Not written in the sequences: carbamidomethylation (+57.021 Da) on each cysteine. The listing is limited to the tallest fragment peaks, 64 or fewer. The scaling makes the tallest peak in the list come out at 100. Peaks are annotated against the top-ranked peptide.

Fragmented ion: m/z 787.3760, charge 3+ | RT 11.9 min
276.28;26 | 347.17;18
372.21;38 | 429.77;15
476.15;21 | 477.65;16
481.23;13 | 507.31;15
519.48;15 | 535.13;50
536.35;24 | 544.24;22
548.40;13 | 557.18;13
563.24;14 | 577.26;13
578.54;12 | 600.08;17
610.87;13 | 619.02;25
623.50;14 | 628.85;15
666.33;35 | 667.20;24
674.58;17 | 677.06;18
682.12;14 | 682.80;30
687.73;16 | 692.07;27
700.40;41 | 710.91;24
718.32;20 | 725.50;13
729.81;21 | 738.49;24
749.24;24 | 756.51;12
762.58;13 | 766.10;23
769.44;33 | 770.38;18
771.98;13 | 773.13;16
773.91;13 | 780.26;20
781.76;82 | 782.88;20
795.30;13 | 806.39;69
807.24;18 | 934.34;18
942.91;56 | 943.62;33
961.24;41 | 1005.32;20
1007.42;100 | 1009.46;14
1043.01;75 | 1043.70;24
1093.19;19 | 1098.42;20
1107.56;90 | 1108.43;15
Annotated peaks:
y3+ +AEK 347.17
y4+ +E 476.15
y7+ +GTD 749.24
y9+ +PD 961.24
y9++ 481.23
b11++ 700.40
b13++ +PD 806.39
b16++ +GTD 942.91
b17++ +E 1007.42
y2+ or b2+ 276.28
y18++ or b18++ 1043.01
parent-H2O+++ 781.76
Top hit: FKQRPREEQAEPDGTDEAEK
Match confidence: 99%
Modifications: none; Molecular formula: C98H154N30O38; Backbone bonds with an ion: 4 of 19; Protein match: Myosin-4 (unc-54, P02566); Protein positions: 362-381; Taxon: Caenorhabditis elegans; Observed mass: 2359.106 Da

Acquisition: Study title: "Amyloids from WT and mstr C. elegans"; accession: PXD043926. Source species: Caenorhabditis elegans. Sample details: strain: N2; genotype: wild type; material: whole worms; time: young adult; extract: amyloid enrichment (water-recovered, NaCl-precipitated insoluble fraction). For digestion, trypsin was used. For these measurements the instrument was Orbitrap Fusion Lumos and fragmentation was done by HCD. Fragments were measured at unit resolution, so match them within 0.5 m/z.